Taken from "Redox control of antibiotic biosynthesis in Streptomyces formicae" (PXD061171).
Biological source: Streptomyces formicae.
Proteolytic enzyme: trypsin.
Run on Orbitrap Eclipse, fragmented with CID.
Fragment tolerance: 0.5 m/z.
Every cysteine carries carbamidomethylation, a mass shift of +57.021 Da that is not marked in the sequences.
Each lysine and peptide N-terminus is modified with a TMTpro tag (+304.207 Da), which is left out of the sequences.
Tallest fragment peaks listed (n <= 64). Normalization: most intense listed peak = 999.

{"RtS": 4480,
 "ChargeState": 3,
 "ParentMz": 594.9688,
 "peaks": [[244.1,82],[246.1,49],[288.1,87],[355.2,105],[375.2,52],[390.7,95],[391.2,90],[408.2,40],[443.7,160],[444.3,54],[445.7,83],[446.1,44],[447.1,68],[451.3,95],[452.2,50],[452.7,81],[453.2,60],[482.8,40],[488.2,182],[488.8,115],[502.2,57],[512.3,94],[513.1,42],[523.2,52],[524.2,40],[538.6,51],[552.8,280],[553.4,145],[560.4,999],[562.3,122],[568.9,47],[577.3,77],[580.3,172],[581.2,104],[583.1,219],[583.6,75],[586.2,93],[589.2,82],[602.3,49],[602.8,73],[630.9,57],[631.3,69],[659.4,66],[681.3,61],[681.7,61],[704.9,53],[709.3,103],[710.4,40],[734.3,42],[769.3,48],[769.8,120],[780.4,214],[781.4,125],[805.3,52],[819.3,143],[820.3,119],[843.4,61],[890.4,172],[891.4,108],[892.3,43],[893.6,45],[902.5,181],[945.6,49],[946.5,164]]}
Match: FEQALACFHEAR, probability 0.99
Chemical formula: C73[13C]7H120N20[15N]2O22S; Calculated mass: 1781.8844 Da; Precursor mass error: +0.1 ppm; Cleavages seen: 8 of 11; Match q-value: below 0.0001; Organism: Streptomyces formicae; Precursor neutral mass: 1781.885 Da; Order taken from the database: F1-Q3, A11-R12
Identified fragments:
246.1  y2
375.2  y3
445.7  y7++
482.8  b6++
502.2  y8++
512.3  y4
513.1  y4 isotope
553.4  a2
589.2  precursor-H2O+++
659.4  y5
681.3  a3
704.9  b9++
709.3  b3
710.4  b3 isotope
769.8  b10++
780.4  b4
781.4  b4 isotope
819.3  y6
890.4  y7
891.4  y7 isotope
893.6  b5
946.5  b6-H2O